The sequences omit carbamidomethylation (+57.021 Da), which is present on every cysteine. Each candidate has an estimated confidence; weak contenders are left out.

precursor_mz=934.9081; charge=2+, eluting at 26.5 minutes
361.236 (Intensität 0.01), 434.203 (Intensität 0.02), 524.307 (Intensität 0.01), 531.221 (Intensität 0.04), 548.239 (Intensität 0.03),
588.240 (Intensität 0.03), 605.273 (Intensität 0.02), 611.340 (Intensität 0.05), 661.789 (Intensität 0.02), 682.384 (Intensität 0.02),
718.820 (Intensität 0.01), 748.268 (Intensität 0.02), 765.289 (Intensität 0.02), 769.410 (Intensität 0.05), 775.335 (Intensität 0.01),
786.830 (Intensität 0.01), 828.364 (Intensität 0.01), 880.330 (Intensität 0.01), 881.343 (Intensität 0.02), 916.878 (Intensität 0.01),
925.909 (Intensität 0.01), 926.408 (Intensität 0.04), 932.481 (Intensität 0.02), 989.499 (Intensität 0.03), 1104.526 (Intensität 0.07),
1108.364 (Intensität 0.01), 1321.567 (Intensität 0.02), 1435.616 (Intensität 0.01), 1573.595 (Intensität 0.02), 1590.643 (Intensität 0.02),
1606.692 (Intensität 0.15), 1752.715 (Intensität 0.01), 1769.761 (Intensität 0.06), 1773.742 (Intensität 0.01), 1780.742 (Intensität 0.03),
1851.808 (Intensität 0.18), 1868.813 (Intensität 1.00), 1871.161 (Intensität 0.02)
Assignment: VYGNNGCN(deam)GYSASYTLK
Posterior probability: 99%
Monoisotopic mass: 1867.8047 Da
Precursor mass error: -1.6 ppm
Bonds covered: 13 of 16
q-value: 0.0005
Protein match: Heat shock protein HslJ (SAMN05444388_103260, A0A1M5KY07)
Protein positions: 68-84
Organism: Flavobacterium johnsoniae
Stretches of unproven order: Y14-K17
Assignments:
* 434.203 = b4
* 524.307 = y4
* 531.221 = b5-NH3
* 548.239 = b5
* 588.240 = b6-NH3
* 605.273 = b6
* 611.340 = y5
* 682.384 = y6
* 748.268 = b7-NH3
* 765.289 = b7
* 769.410 = y7
* 775.335 = y14^2
* 880.330 = b8
* 925.909 = precursor-H2O^2
* 926.408 = precursor-NH3^2
* 932.481 = y8
* 989.499 = y9
* 1104.526 = y10
* 1321.567 = y12
* 1435.616 = y13
* 1606.692 = y15
* 1752.715 = y16-NH3
* 1769.761 = y16
* 1868.813 = precursor

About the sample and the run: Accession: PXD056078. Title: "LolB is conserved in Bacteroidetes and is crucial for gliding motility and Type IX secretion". Sampled organism(s): Flavobacterium johnsoniae. The peptides come from proteins digested with trypsin. The experiment used timsTOF Pro as its mass spectrometer.